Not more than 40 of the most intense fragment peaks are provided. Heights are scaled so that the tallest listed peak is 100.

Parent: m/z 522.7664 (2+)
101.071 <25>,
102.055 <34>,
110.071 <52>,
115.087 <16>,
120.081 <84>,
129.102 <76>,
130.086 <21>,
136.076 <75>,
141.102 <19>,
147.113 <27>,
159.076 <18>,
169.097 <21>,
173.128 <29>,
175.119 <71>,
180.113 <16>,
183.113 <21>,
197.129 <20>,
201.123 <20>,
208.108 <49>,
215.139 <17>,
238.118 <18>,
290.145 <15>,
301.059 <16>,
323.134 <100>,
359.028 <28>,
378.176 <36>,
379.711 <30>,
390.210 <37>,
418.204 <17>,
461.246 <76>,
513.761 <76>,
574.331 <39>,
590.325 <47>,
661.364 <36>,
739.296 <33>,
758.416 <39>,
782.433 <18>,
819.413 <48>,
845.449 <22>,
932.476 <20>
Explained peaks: y1+ +R 175.119; y4+ +GAS 390.210; y5+ +A 461.246; y6+ +L 574.331; y8+ +NM 819.413; b2-H2O+ 208.108; b3-NH3+ 323.134; a1+ 101.071; parent-H2O++ 513.761
Top candidate: QPNMLAGASR
How sure: 0.99
Runners-up: none in contention
Calculated monoisotopic mass: 1043.5182 Da | Backbone bonds with an ion: 5 of 9 | Protein's organism: Drosophila melanogaster | Neutral mass: 1043.518 Da | Stretches of unproven order: Q1-P2, N3-M4, G7-S9

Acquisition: Organism(s): Drosophila melanogaster. Digestion of the proteins employed trypsin. Fragmentation: HCD; instrument: Q Exactive.